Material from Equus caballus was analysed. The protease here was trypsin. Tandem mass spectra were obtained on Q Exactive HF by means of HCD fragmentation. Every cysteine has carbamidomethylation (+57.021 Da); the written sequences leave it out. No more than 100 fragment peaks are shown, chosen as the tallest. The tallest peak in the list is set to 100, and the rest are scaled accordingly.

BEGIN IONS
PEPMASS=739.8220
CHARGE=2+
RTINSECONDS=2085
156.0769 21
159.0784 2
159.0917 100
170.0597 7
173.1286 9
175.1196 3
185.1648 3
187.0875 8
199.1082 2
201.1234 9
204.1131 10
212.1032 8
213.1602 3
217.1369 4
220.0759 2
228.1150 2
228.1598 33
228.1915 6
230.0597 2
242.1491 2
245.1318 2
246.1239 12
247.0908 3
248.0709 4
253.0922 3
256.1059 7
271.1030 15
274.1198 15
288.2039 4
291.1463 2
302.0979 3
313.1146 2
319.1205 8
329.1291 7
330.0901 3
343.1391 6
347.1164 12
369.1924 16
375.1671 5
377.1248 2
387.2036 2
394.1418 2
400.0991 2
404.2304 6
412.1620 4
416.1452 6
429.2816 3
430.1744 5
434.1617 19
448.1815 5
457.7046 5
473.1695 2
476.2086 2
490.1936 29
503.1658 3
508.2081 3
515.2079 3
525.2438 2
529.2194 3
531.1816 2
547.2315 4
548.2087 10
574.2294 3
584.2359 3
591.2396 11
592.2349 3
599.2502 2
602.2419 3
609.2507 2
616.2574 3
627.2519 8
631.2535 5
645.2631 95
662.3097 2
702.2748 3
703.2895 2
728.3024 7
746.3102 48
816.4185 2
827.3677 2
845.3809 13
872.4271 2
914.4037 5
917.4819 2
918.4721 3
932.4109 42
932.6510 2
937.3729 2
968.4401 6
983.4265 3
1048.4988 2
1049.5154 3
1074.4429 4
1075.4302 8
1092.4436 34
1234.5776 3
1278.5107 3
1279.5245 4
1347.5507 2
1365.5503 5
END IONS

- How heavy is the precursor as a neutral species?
  The neutral mass is 1477.629 Da, from (m/z − 1.00728) × 2.

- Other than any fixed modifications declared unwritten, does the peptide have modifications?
  The answer is no.

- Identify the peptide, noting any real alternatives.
  ISWCSVTPNYDH - 99%

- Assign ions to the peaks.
  156.08 [y1]; 159.09 [immonium W]; 173.13 [a2]; 199.11 [int(TP)]; 201.12 [b2]; 212.10 [int(PN)]; 220.08 [int(CS-CO)]; 230.06 [int(CS-H2O)]; 246.12 [int(SW-CO)]; 248.07 [int(CS)]; 253.09 [y2-H2O]; 256.11 [int(SW-H2O)]; 271.10 [y2]; 274.12 [int(SW)]; 319.12 [int(WC-CO)]; 347.12 [int(WC)]; 369.19 [b3-H2O]; 375.17 [int(PNY)]; 387.20 [b3]; 434.16 [y3]; 457.70 [y8-H2O^2]; 490.19 [int(PNYD)]; 529.22 [b4-H2O]; 531.18 [y4-NH3]; 547.23 [b4]; 548.21 [y4]; 616.26 [b5-H2O]; 627.25 [y5-H2O]; 631.25 [y10-NH3^2]; 645.26 [y5]; 728.30 [y6-H2O]; 746.31 [y6]; 827.37 [y7-H2O]; 845.38 [y7]; 914.40 [y8-H2O]; 932.41 [y8]; 1074.44 [y9-H2O]; 1092.44 [y9]; 1278.51 [y10]; 1279.52 [y10 isotope]; 1347.55 [y11-H2O]; 1365.55 [y11]

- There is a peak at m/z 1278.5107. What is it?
  m/z 1278.5107 is y10: the last 10 residues (WCSVTPNYDH), charge 1+.

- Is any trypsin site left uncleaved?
  There are none.

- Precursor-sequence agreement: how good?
  By calculation the m/z is 739.8221, which means an error of -0.1 ppm.

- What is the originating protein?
  Seminal plasma protein HSP-1 (P81121), residues 102 to 113 (not unique: other genes encoding it, 3).